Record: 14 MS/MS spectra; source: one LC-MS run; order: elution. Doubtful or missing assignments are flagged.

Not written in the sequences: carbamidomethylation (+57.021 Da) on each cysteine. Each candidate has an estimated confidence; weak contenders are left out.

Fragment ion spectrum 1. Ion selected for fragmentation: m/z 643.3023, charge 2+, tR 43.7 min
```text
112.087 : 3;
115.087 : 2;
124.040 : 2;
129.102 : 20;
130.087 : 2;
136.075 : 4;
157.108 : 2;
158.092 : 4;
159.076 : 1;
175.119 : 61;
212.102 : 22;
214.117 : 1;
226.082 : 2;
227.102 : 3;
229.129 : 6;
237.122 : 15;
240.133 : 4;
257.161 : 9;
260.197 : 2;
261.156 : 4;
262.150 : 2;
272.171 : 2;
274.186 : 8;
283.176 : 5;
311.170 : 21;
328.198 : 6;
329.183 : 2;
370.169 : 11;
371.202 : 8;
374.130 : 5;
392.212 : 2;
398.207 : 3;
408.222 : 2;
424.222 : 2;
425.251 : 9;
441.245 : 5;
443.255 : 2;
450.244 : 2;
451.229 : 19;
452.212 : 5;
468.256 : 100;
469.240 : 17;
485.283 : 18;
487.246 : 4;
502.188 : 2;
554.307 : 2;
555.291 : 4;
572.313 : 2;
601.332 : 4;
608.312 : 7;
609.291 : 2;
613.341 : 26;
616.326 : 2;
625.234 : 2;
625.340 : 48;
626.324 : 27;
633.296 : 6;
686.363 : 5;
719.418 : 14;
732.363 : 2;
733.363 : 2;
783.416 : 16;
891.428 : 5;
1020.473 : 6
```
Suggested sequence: no reliable match
Observed mass: 1284.590 Da

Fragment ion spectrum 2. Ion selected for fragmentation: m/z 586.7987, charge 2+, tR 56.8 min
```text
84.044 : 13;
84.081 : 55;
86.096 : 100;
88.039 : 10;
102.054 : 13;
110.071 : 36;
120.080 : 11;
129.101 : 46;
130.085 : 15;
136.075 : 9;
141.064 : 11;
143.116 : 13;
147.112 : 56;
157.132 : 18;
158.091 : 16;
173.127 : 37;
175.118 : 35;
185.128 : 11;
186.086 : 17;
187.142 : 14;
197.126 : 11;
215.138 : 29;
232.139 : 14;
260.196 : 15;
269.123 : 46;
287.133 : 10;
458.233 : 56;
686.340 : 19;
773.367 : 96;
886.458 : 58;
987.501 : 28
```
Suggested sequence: none found
Observed mass: 1171.583 Da

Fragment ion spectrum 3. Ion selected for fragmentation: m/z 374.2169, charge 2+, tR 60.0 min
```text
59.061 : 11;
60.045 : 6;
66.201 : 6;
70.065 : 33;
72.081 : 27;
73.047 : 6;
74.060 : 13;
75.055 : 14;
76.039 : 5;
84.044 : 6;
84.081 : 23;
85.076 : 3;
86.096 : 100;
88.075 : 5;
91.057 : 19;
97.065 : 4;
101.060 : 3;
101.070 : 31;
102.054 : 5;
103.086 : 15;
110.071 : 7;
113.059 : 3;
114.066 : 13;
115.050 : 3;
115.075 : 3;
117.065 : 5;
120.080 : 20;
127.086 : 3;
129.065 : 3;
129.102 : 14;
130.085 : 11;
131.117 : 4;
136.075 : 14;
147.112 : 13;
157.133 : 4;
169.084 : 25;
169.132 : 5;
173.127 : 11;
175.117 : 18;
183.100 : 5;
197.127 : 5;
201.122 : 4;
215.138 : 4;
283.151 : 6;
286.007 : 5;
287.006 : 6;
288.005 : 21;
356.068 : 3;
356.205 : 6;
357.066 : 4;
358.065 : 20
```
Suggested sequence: no reliable match
Observed mass: 746.419 Da

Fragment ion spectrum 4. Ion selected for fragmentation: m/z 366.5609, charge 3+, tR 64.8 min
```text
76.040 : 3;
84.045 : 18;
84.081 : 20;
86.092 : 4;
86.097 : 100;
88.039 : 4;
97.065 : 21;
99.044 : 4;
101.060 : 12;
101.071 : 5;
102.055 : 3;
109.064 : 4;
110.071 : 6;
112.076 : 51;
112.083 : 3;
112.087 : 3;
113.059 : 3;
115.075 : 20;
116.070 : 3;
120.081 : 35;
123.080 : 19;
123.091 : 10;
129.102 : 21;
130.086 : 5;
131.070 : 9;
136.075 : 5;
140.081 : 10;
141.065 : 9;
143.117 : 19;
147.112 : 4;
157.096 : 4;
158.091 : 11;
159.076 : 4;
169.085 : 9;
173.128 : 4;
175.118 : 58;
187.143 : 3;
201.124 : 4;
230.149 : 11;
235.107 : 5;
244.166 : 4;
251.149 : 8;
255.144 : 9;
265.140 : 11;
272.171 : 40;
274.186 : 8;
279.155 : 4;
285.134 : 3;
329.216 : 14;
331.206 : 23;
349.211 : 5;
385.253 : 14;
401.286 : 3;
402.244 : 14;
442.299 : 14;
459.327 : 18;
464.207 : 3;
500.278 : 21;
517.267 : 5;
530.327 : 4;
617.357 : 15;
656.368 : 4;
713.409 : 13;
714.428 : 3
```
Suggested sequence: TLKVVPEGVR
Match probability: 0.65
Other contenders: something else (confidence 0.35)
Observed mass: 1096.661 Da
Fragment assignments:
```text
76.040 : 3 = ?;
84.045 : 18 = immonium E-H2O;
84.081 : 20 = immonium K-NH3;
86.092 : 4 = ?;
86.097 : 100 = immonium L/I;
88.039 : 4 = ?;
97.065 : 21 = ?;
99.044 : 4 = ?;
101.060 : 12 = ?;
101.071 : 5 = ?;
102.055 : 3 = immonium E;
109.064 : 4 = ?;
110.071 : 6 = ?;
112.076 : 51 = ?;
112.083 : 3 = ?;
112.087 : 3 = immonium R-NH3;
113.059 : 3 = ?;
115.075 : 20 = ?;
116.070 : 3 = ?;
120.081 : 35 = ?;
123.080 : 19 = ?;
123.091 : 10 = ?;
129.102 : 21 = ?;
130.086 : 5 = ?;
131.070 : 9 = ?;
136.075 : 5 = ?;
140.081 : 10 = ?;
141.065 : 9 = ?;
143.117 : 19 = ?;
147.112 : 4 = ?;
157.096 : 4 = ?;
158.091 : 11 = y1-NH3;
159.076 : 4 = ?;
169.085 : 9 = ?;
173.128 : 4 = ?;
175.118 : 58 = y1;
187.143 : 3 = a2;
201.124 : 4 = ?;
230.149 : 11 = ?;
235.107 : 5 = ?;
244.166 : 4 = ?;
251.149 : 8 = ?;
255.144 : 9 = ?;
265.140 : 11 = ?;
272.171 : 40 = ?;
274.186 : 8 = y2;
279.155 : 4 = y5++;
285.134 : 3 = ?;
329.216 : 14 = ?;
331.206 : 23 = y3;
349.211 : 5 = ?;
385.253 : 14 = ?;
401.286 : 3 = ?;
402.244 : 14 = ?;
442.299 : 14 = b4;
459.327 : 18 = ?;
464.207 : 3 = ?;
500.278 : 21 = ?;
517.267 : 5 = ?;
530.327 : 4 = ?;
617.357 : 15 = ?;
656.368 : 4 = y6;
713.409 : 13 = ?;
714.428 : 3 = ?
```

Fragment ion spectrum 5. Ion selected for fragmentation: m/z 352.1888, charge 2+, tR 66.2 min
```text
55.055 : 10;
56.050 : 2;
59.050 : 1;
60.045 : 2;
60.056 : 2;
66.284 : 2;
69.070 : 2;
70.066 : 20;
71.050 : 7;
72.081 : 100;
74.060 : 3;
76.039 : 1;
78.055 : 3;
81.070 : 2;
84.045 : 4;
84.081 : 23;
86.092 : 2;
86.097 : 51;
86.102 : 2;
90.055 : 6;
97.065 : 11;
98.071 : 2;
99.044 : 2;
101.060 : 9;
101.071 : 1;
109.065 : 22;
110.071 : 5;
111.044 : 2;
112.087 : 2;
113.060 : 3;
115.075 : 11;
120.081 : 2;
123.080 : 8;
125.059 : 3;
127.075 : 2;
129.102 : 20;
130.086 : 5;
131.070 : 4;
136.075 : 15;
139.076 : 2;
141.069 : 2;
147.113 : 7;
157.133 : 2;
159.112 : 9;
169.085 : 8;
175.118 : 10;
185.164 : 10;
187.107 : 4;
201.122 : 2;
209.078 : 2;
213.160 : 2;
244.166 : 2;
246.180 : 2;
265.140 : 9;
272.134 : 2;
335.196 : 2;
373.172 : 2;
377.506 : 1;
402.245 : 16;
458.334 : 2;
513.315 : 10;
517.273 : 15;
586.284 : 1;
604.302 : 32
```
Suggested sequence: unassigned
Observed mass: 702.363 Da

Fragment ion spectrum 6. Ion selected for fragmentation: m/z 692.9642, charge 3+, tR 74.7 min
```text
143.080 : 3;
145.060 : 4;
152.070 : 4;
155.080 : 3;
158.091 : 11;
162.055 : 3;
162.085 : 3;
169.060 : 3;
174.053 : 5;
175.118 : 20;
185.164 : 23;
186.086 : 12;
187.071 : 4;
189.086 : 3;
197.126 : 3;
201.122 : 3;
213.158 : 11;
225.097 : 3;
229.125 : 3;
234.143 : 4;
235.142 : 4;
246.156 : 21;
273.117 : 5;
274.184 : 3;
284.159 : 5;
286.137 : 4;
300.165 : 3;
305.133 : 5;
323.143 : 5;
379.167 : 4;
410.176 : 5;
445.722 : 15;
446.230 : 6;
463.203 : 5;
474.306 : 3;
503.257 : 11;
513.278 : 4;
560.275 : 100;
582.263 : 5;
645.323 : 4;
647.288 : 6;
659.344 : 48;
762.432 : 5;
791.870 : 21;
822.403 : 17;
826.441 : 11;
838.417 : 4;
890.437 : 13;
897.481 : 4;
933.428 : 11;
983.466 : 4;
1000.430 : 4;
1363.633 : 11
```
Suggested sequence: no reliable match
Observed mass: 2075.871 Da

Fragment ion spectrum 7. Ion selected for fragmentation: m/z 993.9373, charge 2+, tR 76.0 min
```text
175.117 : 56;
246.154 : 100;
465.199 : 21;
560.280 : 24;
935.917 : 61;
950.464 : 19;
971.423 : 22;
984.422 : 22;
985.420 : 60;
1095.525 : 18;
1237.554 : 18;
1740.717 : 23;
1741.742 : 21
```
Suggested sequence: unknown
Observed mass: 1985.860 Da

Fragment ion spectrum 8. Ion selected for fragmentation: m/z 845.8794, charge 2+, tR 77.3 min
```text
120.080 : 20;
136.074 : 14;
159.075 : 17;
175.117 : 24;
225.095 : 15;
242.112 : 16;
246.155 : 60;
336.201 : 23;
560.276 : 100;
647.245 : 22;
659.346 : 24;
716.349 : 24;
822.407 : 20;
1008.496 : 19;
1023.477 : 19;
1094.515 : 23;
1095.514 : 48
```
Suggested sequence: none found
Observed mass: 1689.744 Da

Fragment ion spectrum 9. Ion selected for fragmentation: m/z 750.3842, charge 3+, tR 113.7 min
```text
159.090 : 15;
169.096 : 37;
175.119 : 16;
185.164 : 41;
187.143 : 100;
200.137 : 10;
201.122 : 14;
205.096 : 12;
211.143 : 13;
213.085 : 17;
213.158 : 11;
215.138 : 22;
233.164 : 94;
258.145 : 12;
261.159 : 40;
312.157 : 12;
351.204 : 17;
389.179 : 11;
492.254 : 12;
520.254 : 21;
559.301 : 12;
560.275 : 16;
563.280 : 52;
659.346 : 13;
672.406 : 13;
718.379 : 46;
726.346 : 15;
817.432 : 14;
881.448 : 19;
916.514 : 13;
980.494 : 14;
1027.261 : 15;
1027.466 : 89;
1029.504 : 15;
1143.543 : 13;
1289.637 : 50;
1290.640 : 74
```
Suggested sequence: unassigned
Observed mass: 2248.131 Da

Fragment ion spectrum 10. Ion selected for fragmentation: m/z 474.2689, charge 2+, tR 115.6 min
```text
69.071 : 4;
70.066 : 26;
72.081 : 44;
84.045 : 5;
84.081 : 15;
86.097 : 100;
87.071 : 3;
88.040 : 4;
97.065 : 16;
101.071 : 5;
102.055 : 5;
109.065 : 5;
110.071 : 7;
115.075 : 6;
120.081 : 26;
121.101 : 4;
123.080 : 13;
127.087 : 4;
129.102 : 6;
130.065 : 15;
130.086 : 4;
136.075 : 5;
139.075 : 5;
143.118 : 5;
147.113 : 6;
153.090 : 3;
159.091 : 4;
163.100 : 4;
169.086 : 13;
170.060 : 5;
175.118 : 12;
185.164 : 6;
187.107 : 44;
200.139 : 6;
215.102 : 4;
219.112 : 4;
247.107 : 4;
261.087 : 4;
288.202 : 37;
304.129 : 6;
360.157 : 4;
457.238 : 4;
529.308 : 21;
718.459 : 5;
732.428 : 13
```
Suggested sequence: not identified
Observed mass: 946.523 Da

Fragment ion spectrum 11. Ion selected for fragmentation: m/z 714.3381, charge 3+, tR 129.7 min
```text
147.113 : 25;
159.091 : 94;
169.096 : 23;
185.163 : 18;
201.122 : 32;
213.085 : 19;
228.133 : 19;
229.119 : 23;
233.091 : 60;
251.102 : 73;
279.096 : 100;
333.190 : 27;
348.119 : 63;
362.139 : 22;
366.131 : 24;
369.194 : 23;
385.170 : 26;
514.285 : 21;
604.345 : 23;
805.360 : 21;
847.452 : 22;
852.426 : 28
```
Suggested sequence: unknown
Observed mass: 2139.992 Da

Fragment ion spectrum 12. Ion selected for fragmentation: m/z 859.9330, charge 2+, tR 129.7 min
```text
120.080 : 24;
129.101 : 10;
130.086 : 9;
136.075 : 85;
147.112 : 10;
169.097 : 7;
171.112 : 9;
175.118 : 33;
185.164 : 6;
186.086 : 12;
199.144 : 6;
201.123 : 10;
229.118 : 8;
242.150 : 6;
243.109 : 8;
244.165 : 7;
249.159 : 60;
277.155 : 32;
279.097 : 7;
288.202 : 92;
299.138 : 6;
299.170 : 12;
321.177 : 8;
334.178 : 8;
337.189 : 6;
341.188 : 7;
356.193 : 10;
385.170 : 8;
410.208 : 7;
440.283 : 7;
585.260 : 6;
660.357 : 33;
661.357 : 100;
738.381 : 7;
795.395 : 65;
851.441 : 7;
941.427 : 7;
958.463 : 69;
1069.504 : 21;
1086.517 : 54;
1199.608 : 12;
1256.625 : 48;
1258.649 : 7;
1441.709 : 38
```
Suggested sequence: unassigned
Observed mass: 1717.851 Da

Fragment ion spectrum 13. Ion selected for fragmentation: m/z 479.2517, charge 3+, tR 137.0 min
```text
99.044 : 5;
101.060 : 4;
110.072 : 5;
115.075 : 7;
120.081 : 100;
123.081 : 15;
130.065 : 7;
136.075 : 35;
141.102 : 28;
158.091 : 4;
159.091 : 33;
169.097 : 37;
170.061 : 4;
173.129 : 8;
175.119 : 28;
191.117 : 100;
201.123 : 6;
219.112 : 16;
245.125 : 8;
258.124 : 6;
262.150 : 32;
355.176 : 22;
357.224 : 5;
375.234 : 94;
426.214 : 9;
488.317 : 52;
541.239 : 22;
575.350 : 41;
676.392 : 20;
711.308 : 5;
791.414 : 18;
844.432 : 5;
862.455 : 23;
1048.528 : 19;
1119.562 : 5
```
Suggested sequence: no peptide assigned
Observed mass: 1434.733 Da

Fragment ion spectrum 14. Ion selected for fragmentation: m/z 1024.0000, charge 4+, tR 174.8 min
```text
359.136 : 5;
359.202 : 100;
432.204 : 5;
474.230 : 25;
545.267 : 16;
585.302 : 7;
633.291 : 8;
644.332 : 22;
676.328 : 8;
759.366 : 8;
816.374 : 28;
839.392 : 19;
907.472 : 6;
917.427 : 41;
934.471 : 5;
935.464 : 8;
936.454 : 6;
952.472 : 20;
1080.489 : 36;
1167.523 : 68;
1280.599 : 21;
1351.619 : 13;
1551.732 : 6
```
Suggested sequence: unknown
Observed mass: 4091.971 Da

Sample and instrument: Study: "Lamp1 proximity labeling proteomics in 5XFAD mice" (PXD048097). Sample from Mus musculus. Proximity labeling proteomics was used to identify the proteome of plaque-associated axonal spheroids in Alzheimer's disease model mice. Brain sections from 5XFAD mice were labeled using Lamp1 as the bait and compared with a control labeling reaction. Digest: trypsin. The measurements used Q Exactive as the mass spectrometer and HCD for fragmentation.